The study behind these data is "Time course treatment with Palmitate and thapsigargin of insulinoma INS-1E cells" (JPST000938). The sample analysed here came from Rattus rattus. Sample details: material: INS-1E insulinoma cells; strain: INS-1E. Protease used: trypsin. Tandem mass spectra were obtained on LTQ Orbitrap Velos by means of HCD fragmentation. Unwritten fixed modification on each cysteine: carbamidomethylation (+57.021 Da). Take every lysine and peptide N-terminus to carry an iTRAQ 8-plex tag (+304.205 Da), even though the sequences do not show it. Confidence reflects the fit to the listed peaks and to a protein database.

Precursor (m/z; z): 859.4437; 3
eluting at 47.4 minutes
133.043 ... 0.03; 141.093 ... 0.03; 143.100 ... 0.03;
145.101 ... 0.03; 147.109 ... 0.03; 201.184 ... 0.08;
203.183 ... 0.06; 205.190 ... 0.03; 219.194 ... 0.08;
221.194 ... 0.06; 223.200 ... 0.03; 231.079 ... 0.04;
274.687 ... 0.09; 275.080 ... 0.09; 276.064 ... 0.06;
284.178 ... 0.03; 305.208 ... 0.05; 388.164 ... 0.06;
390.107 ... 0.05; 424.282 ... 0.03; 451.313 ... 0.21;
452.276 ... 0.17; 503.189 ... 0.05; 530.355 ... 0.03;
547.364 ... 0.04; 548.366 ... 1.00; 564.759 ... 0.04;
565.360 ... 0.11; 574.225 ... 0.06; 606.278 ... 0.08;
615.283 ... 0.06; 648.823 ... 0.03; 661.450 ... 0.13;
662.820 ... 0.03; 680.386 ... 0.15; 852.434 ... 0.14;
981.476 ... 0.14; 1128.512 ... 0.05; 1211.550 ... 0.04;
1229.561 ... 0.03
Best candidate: FLDGDEM[Oxidation]TLADCNLLPK
Conf.: 0.99
PTMs: oxidation on M7
Formula: C98[13C]14H182N26[15N]2O36S2
Error: -1.2 ppm
Matched intensity: 75%
Bonds covered: 10 of 16
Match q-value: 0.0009
Protein: Chloride intracellular channel protein 4 (Clic4, Q9Z0W7)
Observed mass: 2575.309 Da
Interpreted peaks: y2 (548.366), y1 (451.313), b1 (452.276), b3 (680.386), b5 (852.434), b6 (981.476), y3 (661.450), b2 (565.360), y2^2 (274.687), CN internal (275.080), CNL internal (388.164), DC internal (276.064), DCN internal (390.107), whole tag (305.208), DCNL internal (503.189), b7 (1128.512), b8-H2O (1211.550), y2-H2O (530.355), b8 (1229.561), immonium C(cam) (133.043), a1 (424.282)